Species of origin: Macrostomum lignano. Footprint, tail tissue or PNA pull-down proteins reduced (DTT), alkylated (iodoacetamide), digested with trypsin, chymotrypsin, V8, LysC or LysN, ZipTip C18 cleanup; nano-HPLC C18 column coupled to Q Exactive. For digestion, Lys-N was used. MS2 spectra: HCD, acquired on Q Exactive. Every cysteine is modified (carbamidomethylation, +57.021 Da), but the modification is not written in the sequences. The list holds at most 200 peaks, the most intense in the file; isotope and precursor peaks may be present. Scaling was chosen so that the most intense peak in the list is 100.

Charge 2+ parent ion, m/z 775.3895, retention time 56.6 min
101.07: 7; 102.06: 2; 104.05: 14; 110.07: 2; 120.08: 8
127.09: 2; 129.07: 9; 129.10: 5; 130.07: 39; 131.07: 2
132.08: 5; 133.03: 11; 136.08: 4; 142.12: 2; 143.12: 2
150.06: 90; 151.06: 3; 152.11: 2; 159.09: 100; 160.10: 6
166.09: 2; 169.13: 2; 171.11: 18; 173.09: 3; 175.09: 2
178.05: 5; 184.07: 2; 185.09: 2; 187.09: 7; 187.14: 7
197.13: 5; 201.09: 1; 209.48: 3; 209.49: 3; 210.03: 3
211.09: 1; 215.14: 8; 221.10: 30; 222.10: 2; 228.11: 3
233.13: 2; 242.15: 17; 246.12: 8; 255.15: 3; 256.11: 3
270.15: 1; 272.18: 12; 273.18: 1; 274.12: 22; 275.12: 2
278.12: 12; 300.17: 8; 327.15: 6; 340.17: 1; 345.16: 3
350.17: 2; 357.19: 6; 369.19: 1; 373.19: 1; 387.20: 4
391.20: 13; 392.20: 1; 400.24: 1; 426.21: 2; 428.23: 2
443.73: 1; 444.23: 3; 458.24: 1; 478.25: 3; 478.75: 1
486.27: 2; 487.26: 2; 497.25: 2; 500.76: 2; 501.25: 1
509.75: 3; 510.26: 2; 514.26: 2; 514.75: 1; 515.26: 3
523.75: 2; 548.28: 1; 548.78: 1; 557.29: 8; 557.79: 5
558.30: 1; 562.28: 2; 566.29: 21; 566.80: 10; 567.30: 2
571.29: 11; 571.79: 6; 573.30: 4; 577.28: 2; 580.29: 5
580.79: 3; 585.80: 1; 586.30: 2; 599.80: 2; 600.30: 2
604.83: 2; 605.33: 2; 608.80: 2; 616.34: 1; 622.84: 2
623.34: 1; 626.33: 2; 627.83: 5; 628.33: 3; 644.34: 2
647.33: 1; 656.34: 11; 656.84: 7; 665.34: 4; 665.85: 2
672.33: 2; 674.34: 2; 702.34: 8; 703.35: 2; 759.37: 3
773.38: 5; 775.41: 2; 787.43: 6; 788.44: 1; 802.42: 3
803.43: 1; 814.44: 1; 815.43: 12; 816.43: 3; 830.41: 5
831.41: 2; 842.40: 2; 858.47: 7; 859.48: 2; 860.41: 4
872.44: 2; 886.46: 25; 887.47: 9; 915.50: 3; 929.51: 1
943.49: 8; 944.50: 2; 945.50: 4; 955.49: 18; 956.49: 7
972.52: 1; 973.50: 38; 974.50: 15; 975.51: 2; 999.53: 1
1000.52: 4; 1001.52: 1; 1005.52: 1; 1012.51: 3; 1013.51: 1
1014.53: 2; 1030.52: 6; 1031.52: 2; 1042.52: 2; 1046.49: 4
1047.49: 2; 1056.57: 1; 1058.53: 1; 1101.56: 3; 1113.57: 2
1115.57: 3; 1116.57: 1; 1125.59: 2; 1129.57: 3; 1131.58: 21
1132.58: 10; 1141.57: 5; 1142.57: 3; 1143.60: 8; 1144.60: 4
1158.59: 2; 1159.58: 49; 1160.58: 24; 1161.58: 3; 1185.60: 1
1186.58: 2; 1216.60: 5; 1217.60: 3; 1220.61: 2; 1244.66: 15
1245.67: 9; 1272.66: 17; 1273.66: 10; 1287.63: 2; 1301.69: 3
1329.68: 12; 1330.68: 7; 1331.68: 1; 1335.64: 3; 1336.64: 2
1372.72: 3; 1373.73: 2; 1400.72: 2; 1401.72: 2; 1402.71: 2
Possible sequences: {"LTDSRELASWLGAM": "secure"}
Modified residues: none; Molecular formula: C67H108N18O22S; Precursor error: +2.5 ppm; Backbone bonds with an ion: 11 of 13; Peptide ends: one end was not made by the enzyme; Residues whose order the peaks leave open: L1-T2, S4-R5
Peak assignments: 101.07: GA-CO internal; 102.06: E immonium; 104.05: M immonium; 129.07: GA internal; 143.12: LG-CO internal; 150.06: y1+; 151.06: y1+ isotope; 159.09: W immonium; 160.10: W immonium isotope; 171.11: LG internal; 187.14: a2+; 197.13: b2-H2O+; 215.14: b2+; 221.10: y2+; 222.10: y2+ isotope; 242.15: LGA internal; 246.12: SW-CO internal; 256.11: SW-H2O internal; 272.18: WL-CO internal; 273.18: WL-CO internal isotope; 274.12: SW internal; 275.12: SW internal isotope; 278.12: y3+; 300.17: WL internal; 327.15: ASW-H2O internal; 345.16: ASW internal; 357.19: WLG internal; 369.19: SWL-H2O internal; 373.19: y4-H2O+; 387.20: SWL internal; 391.20: y4+; 392.20: y4+ isotope; 428.23: WLGA internal; 443.73: b8++; 444.23: SWLG internal; 458.24: LASW internal; 478.25: b9-H2O++; 478.75: b9-H2O++ isotope; 486.27: SREL internal; 571.29: b10-H2O++; 571.79: b10-H2O++ isotope; 573.30: b5+; 577.28: y5+; 580.29: b10++; 580.79: b10++ isotope; 627.83: b11-H2O++; 628.33: b11-H2O++ isotope; 656.34: b12-H2O++; 656.84: b12-H2O++ isotope; 665.34: b12++; 665.85: b12++ isotope; 674.34: a6+; 702.34: b6+; 703.35: b6+ isotope; 787.43: a7+; 788.44: a7+ isotope; 815.43: b7+; 816.43: b7+ isotope; 858.47: a8+; 859.48: a8+ isotope; 886.46: b8+; 887.47: b8+ isotope; 945.50: a9+; 955.49: b9-H2O+; 956.49: b9-H2O+ isotope; 973.50: b9+; 974.50: b9+ isotope; 975.51: b9+ 2nd isotope; 1115.57: y10-H2O+; 1116.57: y10-H2O+ isotope; 1131.58: a10+; 1132.58: a10+ isotope; 1141.57: b10-H2O+; 1142.57: b10-H2O+ isotope; 1159.58: b10+; 1160.58: b10+ isotope; 1161.58: b10+ 2nd isotope; 1220.61: y11+; 1244.66: a11+; 1245.67: a11+ isotope; 1272.66: b11+; 1273.66: b11+ isotope; 1301.69: a12+; 1329.68: b12+; 1330.68: b12+ isotope; 1331.68: b12+ 2nd isotope; 1335.64: y12+; 1336.64: y12+ isotope; 1372.72: a13+; 1373.73: a13+ isotope; 1400.72: b13+; 1401.72: b13+ isotope; 1402.71: b13+ 2nd isotope